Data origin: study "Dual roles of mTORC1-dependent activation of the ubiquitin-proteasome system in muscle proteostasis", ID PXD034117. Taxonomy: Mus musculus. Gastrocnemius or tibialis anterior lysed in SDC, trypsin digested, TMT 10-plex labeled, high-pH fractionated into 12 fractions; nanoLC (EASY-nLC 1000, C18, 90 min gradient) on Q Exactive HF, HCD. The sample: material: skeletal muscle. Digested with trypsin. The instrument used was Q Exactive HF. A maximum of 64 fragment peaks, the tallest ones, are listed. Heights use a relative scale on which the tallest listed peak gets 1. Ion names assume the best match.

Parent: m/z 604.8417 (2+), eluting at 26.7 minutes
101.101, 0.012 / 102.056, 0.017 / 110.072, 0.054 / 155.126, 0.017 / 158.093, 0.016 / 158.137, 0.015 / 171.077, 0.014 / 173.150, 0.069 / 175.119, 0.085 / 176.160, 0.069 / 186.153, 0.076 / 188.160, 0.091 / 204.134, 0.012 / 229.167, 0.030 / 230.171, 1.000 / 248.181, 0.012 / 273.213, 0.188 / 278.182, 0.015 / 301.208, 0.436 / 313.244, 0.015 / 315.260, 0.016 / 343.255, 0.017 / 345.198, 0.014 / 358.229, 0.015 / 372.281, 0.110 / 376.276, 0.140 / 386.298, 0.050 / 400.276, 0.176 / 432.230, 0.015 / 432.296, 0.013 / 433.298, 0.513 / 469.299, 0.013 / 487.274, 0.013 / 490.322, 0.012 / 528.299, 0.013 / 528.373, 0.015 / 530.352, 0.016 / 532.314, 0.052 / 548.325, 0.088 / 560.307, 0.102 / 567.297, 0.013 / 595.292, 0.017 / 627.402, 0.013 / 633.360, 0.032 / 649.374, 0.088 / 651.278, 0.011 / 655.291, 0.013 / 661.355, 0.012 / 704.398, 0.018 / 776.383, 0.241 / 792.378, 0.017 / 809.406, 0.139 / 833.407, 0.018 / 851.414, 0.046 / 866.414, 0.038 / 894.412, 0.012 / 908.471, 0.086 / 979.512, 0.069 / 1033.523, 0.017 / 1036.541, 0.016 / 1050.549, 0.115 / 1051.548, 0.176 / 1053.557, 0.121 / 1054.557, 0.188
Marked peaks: 376.276 is y(1) +K[+229.1629], 433.298 is y(2) +G, 548.325 is y(3) +D, 649.374 is y(4) +T, 809.406 is y(5) +C[+57.0215], 908.471 is y(6) +V, 301.208 is b(1) +[+229.1629]-A, 400.276 is b(2) +V, 560.307 is b(3) +C[+57.0215], 661.355 is b(4) +T, 776.383 is b(5) +D, 833.407 is b(6) +G, 792.378 is y(5)-NH3, 273.213 is a(1), 372.281 is a(2), 532.314 is a(3), 633.360 is a(4), 230.171 is cleaved tag
Best match: [+229.1629]-AVC[+57.0215]TDGK[+229.1629]
Assignment confidence: high
Chemical formula: C45[13C]8H91N11[15N]2O16S
Calculated mass: 1207.6637 Da
Share of listed intensity explained: 67%
Backbone bonds with an ion: 6 of 6
Protein's organism: Mus musculus
Order taken from the database: none